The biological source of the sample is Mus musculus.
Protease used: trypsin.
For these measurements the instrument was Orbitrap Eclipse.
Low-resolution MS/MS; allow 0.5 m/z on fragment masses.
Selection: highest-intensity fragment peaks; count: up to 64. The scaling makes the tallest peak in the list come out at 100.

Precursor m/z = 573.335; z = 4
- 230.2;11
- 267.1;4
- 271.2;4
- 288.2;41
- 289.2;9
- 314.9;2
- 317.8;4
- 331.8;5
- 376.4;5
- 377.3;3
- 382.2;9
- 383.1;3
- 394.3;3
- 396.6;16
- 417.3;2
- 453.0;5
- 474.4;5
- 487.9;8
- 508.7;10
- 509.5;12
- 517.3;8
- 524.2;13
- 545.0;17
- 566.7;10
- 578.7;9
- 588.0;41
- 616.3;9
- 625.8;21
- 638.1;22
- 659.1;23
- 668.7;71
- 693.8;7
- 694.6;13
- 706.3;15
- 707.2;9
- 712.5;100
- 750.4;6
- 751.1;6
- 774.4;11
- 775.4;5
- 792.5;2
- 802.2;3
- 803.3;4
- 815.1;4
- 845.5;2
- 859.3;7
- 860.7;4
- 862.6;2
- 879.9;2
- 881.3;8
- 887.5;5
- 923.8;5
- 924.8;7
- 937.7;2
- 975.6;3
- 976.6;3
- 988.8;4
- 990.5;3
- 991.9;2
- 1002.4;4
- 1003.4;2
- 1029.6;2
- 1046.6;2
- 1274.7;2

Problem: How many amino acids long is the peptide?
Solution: 15 residues long.

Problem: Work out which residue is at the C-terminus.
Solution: R, arginine.

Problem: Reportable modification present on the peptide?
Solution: The answer is yes: a TMT 6/10/11-plex tag on the N-terminus and a TMT 6/10/11-plex tag on K10.

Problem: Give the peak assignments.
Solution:
y2 +IR 288.2
y3 +E 417.3
y6 2+ +K[TMT6plex]EI 508.7
y7 2+ +D 566.7
y11 2+ 750.4
y12 2+ +E 815.1
b3 2+ +[TMT6plex]-FRE 331.8
b4 2+ +E 396.6
b6 +LA 975.6
b7 +A 1046.6
b7 2+ 524.2
b9 +LD 1274.7
b9 2+ 638.1
b10 3+ +K[TMT6plex] 545.0
b11 3+ +E 588.0
b12 2+ +I 937.7
b12 3+ 625.8
b13 3+ +E 668.7
b14 3+ +I 706.3
y2-NH3 271.2
b4-NH3 774.4
b5-NH3 887.5
b4-NH3 13C 775.4

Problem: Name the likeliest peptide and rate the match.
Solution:
1. [TMT6plex]-FREELAALDK[TMT6plex]EIEIR: 99%

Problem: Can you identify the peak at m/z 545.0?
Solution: Assignment for m/z 545.0: b10 3+, i.e. the first 10 residues (FREELAALDK), charge 3+.

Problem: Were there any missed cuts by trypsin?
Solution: It contains 2, located after R2 and K10.

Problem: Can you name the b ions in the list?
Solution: b3, b4, b6, b7, b9, b10, b11, b12, b13 and b14.

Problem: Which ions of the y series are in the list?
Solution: y2, y3, y6, y7, y11 and y12.